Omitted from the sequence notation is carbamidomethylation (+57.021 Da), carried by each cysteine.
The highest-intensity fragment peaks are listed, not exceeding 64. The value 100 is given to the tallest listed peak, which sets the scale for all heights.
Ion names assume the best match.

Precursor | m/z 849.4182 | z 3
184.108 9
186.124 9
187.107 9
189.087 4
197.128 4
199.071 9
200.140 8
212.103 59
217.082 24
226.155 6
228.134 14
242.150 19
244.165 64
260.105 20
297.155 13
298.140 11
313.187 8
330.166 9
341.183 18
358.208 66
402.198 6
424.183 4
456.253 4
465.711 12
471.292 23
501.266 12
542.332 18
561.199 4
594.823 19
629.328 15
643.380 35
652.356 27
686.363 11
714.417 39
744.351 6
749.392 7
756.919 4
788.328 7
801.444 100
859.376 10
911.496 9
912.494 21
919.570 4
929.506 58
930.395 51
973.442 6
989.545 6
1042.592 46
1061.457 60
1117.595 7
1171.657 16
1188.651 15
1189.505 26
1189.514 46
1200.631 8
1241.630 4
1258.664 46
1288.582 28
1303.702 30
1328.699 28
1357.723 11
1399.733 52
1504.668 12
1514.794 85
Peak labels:
244.165	y2 +PK
358.208	y3 +N
471.292	y4 +L
542.332	y5 +A
643.380	y6 +T
714.417	y7 +A
801.444	y8 +S
929.506	y9 +Q
1042.592	y10 +I
1258.664	y12 +SE
1357.723	y13 +V
217.082	b2 +DT
402.198	b4 +GK
501.266	b5 +V
629.328	b6 +Q
744.351	b7 +D
859.376	b8 +D
465.711	b9^2 +A
1061.457	b10 +M
1189.514	b11 +Q
1288.582	b12 +V
1504.668	b14 +SE
226.155	y2-H2O
341.183	y3-NH3
313.187	y6-H2O^2
911.496	y9-H2O
456.253	y9-H2O^2
1241.630	y12-NH3
199.071	b2-H2O
189.087	a2
184.108	internal NP-CO
186.124	internal GK
187.107	internal VS
200.140	internal VQ-CO
212.103	internal NP
228.134	internal VQ
242.150	internal IQ
260.105	internal MQ
330.166	internal SEI
Match: DTGKVQDDAMQVSEIQSATALNPK
Probability: 0.99
Modifications: none
Chemical formula: C105H176N30O41S
Backbone bonds with an ion: 19 of 23
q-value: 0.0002
Species: Nitrososphaera viennensis
Measured neutral mass: 2545.233 Da

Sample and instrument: Sample species: Nitrososphaera viennensis EN76. Sample details: strain: EN76; material: cells; treatment: copper limitation (TETA chelator); time: 13 days; extract: TRIzol protein extract. The digesting enzyme was trypsin. The mass spectrometer was Q Exactive Plus. Where isotope peaks gave a fragment's charge, it was converted to its singly charged m/z.